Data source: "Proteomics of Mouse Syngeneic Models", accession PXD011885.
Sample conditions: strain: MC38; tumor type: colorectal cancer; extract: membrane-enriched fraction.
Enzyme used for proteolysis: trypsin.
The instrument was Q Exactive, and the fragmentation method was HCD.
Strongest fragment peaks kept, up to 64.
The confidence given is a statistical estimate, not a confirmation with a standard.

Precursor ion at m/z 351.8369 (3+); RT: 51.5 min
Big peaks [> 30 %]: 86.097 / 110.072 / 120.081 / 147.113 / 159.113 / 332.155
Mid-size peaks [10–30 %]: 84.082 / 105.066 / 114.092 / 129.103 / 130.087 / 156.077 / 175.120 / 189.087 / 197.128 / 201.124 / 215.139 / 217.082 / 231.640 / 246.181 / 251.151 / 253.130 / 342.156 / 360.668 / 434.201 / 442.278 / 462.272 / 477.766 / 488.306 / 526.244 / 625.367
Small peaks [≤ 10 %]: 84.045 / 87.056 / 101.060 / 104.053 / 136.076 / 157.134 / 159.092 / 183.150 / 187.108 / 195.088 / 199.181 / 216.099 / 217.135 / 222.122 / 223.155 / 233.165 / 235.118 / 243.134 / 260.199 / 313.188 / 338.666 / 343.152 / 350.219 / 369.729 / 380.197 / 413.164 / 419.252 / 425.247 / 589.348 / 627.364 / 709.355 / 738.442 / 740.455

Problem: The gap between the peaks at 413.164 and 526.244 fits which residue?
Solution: The observed gap, 113.080, agrees with the residue mass of leucine or isoleucine (L/I), 113.084.

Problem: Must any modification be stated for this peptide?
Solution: Yes, the peptide has carbamidomethylation on C7.

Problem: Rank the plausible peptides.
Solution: SVFGHIC[Carbamidomethyl]PH, probability 0.99

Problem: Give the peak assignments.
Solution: immonium L/I (86.097), immonium H (110.072), immonium F (120.081), y1+ (156.077), a2+ (159.113), b2+ (187.108), GH internal (195.088), HI-CO internal (223.155), y2-H2O+ (235.118), HI internal (251.151), y2+ (253.130), y5++ (332.155), FGH internal (342.156), y6++ (360.668), y3+ (413.164), y7++ (434.201), y4+ (526.244)

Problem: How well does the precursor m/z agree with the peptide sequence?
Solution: Taking 351.8360 as the calculated m/z, the error equals +2.5 ppm.

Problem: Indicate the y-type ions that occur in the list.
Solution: y1, y2, y3, y4, y5, y6 and y7.

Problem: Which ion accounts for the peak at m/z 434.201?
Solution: m/z 434.201 is identified as y7++, representing the last 7 residues (FGHICPH), charge 2+.